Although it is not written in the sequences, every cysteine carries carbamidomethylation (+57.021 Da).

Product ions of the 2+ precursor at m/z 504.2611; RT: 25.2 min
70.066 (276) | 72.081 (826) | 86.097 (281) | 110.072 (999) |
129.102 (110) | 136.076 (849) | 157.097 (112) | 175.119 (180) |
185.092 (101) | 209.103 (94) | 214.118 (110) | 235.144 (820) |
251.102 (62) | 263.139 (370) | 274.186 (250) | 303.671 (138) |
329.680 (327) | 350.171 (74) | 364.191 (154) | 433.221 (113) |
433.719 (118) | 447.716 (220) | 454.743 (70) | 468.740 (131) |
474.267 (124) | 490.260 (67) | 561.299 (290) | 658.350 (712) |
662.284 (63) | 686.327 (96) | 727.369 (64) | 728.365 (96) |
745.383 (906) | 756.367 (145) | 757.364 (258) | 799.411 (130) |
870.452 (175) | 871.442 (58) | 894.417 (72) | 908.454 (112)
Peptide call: VYSPSAEVR (confident)
PTMs: none
Elemental formula: C44H70N12O15
Error: -0.7 ppm
Matched intensity: 65%
Cleavages seen: 7 of 8
Assignments:
mz,ion
70.066,imm P
72.081,imm V
136.076,imm Y
157.097,SP-CO internal
175.119,y1
185.092,SP internal
235.144,a2
251.102,YS internal
263.139,b2
274.186,y2
329.680,y6 2+
350.171,b3
364.191,y7-H2O 2+
474.267,y4
561.299,y5
658.350,y6
727.369,y7-H2O
745.383,y7
908.454,y8

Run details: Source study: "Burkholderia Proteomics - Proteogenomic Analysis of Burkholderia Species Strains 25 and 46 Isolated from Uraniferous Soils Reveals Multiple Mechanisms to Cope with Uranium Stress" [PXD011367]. The sample was sourced from Burkholderia sp. H5.7(2011). Sample details: strain: SRS-46; genome: SAMN08567954; material: cells; treatment: untreated (no uranium); dose: 0 µM uranium; time: 1 day; medium: 4 M medium with 0.04% yeast extract. enzyme=trypsin. Instrument used: Q Exactive.